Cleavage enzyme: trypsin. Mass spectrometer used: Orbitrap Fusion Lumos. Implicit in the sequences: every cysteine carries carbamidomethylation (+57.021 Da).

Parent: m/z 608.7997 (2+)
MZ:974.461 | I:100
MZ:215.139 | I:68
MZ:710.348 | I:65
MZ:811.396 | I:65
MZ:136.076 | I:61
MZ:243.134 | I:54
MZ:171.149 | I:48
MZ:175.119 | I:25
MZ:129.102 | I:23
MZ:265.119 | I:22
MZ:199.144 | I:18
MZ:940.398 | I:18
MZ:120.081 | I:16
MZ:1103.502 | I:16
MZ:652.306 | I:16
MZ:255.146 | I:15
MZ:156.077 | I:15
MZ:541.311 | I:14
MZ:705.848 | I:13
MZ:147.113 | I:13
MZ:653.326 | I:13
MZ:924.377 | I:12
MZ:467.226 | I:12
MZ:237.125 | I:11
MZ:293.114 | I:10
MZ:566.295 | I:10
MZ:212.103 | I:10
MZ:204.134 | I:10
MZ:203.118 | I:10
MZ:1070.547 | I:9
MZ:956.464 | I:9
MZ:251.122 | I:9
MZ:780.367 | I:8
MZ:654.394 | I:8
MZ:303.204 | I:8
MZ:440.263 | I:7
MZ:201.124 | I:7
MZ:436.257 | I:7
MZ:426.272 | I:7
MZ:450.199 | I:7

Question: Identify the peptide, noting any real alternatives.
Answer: LEYTGSVYER (very strong)

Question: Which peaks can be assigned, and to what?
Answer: 974.461 = y8, 215.139 = a2, 710.348 = y6, 811.396 = y7, 136.076 = immonium Y, 243.134 = b2, 175.119 = y1, 265.119 = YT internal, 1103.502 = y9, 653.326 = y5, 467.226 = y3, 237.125 = YT-CO internal, 293.114 = EY internal, 566.295 = y4, 450.199 = y3-NH3

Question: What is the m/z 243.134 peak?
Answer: Identity of m/z 243.134: b2 - the first 2 residues (LE), charge 1+.